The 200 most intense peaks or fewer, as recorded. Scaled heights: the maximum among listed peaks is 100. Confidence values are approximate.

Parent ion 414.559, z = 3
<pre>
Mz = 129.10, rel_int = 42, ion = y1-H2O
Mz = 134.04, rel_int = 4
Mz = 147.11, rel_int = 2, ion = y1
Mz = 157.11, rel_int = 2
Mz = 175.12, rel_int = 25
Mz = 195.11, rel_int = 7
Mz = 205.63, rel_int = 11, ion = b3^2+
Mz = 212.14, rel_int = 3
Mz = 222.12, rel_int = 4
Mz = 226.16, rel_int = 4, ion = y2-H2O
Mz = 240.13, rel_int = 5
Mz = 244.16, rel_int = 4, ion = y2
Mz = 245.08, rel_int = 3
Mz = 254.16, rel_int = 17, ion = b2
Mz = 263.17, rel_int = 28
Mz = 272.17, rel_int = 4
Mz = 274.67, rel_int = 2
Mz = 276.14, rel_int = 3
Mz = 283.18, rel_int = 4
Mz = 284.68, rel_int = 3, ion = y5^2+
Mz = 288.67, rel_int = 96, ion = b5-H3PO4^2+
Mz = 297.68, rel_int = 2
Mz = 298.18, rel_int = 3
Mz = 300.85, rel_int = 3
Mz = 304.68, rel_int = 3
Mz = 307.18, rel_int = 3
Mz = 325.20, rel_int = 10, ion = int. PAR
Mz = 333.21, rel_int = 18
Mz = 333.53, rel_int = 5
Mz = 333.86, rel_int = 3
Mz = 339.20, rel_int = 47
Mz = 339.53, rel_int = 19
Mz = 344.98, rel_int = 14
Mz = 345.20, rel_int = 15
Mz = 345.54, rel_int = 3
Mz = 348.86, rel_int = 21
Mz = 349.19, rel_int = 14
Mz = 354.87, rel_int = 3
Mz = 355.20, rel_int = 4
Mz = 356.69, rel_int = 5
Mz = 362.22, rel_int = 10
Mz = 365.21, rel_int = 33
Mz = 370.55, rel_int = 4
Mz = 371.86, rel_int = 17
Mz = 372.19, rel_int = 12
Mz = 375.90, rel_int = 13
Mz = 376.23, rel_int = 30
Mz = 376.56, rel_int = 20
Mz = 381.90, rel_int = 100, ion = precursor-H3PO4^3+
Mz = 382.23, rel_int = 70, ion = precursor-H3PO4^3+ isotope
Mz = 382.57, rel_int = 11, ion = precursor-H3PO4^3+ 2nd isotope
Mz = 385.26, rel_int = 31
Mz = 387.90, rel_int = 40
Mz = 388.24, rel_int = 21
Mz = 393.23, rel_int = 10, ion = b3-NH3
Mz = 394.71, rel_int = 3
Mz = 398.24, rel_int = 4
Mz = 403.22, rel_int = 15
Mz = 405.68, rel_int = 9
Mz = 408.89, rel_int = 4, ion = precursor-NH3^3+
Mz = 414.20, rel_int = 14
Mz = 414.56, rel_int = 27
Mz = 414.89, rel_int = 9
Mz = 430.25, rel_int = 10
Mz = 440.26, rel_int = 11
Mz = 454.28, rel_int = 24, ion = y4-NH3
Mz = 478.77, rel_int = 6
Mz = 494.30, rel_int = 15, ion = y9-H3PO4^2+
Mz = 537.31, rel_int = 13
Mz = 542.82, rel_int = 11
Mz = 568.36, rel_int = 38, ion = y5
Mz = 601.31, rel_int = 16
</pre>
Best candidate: RPRPS[Phospho]PARPK (confidence 0.99)
Explained intensity: 41%
Backbone bonds with an ion: 5 of 9
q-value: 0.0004
Protein match: La-related protein 1 (LARP1, Q6PKG0)
Position in protein: 563-572
Taxon: Homo sapiens
Measured neutral mass: 1240.655 Da
Order taken from the database: R1-P2, P4-S5, P6-R8

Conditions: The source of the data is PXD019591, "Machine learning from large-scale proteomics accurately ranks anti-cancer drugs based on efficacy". The sample originates from Homo sapiens. The sample: material: cancer cell line. Protein cleavage by trypsin. The mass spectrometer used for acquisition was Q Exactive Plus.